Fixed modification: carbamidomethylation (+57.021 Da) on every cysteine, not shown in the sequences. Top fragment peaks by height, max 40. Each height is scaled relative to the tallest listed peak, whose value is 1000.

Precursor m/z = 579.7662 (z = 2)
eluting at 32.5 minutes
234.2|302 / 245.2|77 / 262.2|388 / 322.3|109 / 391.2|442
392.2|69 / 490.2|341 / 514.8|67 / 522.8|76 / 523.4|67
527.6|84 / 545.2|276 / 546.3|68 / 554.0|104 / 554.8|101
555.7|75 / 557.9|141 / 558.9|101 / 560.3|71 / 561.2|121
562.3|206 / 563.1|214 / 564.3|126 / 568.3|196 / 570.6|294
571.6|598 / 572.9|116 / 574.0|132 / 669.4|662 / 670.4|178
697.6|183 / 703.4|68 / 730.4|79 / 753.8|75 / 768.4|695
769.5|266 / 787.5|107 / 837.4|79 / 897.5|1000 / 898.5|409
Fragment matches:
y2+: 322.3
y4+: 568.3
y5+: 669.4
y6+: 768.4
y7+: 897.5
y8++: 522.8
b2+: 262.2
b3+: 391.2
b4+: 490.2
b7+: 837.4
b2-NH3+: 245.2
a2+: 234.2
b3+ 13C: 392.2
y5+ 13C: 670.4
y6+ 13C: 769.5
y7+ 13C: 898.5
Proposed sequence: NFEVTDMFR
Posterior probability: 0.99
Lower-ranked matches: -
Modified residues: none | Chemical formula: C51H75N13O16S | Calculated monoisotopic mass: 1157.5175 Da | Error: +0.3 ppm | Share of listed intensity explained: 60% | Backbone bonds with an ion: 6 of 8 | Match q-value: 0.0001 | Order taken from the database: D6-M7, F8-R9

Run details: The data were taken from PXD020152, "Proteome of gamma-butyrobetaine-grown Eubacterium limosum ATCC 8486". The origin of the sample is Eubacterium limosum. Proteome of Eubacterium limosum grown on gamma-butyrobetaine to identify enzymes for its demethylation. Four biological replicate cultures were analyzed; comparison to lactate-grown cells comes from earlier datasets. Sample details: strain: ATCC 8486; genome: CP019962.1; material: cells; treatment: gamma-butyrobetaine as growth substrate; dose: 50 mM; medium: defined anaerobic low salt medium. The protease used was trypsin. Note that the instrument was Orbitrap Fusion. Fragments were measured at unit resolution, so match them within 0.5 m/z.